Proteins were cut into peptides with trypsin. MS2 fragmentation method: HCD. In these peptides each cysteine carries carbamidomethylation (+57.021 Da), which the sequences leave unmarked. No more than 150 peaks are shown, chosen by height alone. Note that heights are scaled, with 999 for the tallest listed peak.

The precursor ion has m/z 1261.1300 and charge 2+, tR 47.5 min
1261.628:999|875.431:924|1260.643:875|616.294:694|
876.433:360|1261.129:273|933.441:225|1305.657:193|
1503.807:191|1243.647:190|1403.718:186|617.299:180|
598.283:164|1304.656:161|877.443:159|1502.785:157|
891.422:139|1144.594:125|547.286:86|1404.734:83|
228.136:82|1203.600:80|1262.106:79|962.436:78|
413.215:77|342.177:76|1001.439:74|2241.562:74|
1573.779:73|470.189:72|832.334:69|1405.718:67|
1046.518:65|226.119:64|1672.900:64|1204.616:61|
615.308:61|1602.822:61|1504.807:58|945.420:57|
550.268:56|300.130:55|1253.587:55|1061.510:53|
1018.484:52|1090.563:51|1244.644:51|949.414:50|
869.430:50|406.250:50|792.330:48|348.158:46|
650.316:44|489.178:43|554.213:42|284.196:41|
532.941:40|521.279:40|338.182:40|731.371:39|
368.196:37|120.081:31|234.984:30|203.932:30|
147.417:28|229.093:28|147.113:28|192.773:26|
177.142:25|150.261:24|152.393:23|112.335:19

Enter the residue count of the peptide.
A total of 22 residues.

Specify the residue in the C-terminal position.
Residue: lysine (K).

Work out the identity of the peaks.
m/z 147.11: y(1)
m/z 406.25: y(3)
m/z 521.28: y(4)
m/z 650.32: y(5)
m/z 875.43: y(7)
m/z 1203.60: y(10)
m/z 1304.66: y(11)
m/z 1403.72: y(12)
m/z 1502.79: y(13)
m/z 1672.90: y(15)
m/z 228.14: b(2)
m/z 342.18: b(3)
m/z 413.22: b(4)
m/z 1046.52: y(18)-NH3++
m/z 832.33: b(7)-NH3
m/z 1001.44: b(9)-H2O
m/z 1261.13: prec++
m/z 300.13: NNA internal
m/z 348.16: FEA internal
m/z 470.19: PQED internal
m/z 598.28: PQEDK internal
m/z 120.08: F immonium
m/z 876.43: y(7) 13C
m/z 877.44: y(7) 13C2
m/z 1305.66: y(11) 13C

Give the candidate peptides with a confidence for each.
INNACFEAVVVTNTIPQEDKMK, probability 99%

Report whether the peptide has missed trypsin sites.
Cleavage was missed after K20, for a total of 1.

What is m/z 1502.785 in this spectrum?
m/z 1502.785 is due to y(13), that is, the last 13 residues (VVTNTIPQEDKMK), charge 1+.

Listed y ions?
y1, y3, y4, y5, y7, y10, y11, y12, y13 and y15.